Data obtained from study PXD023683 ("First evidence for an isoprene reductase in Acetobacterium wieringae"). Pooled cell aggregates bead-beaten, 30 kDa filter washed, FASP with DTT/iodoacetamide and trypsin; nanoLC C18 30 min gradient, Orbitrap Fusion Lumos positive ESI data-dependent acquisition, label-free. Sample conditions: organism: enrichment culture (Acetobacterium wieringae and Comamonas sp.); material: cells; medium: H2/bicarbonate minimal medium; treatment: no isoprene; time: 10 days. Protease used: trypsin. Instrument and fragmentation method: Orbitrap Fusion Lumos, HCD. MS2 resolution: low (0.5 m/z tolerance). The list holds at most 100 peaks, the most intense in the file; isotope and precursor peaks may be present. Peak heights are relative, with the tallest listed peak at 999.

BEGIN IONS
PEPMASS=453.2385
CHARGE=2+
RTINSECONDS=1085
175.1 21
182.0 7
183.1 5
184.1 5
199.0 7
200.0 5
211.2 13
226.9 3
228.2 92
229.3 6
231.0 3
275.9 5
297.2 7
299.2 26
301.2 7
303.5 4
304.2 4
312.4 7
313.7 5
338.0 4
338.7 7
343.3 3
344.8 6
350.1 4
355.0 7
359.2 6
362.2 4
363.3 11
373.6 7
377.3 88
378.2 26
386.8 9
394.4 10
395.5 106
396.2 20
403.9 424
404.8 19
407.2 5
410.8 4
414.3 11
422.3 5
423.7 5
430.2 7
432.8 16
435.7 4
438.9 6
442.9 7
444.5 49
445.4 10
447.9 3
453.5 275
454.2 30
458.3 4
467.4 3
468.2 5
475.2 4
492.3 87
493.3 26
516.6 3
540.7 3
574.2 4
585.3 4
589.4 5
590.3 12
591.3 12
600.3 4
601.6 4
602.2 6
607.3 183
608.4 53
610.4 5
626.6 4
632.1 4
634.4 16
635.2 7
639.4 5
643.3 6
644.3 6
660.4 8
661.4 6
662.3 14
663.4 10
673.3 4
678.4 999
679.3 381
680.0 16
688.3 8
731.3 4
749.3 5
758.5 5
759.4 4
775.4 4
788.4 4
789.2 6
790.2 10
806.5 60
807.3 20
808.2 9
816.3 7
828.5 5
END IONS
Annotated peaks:
y1 175.1
b2 228.2
b3 299.2
y3 377.3
y3 M+1 378.2
b4-18 396.2
y7^2 403.9
y4 492.3
y4 M+1 493.3
y5 607.3
y5 M+1 608.4
y6 678.4
y6 M+1 679.3
y7 806.5
Peptide: VKADDTTR [near certain, 99%]
Molecular formula: C36H64N12O15; Theoretical neutral mass: 904.4614 Da; Mass error: +1.1 ppm; Share of listed intensity explained: 71%; Bond coverage: 6 of 7; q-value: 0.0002; Residues whose order the peaks leave open: none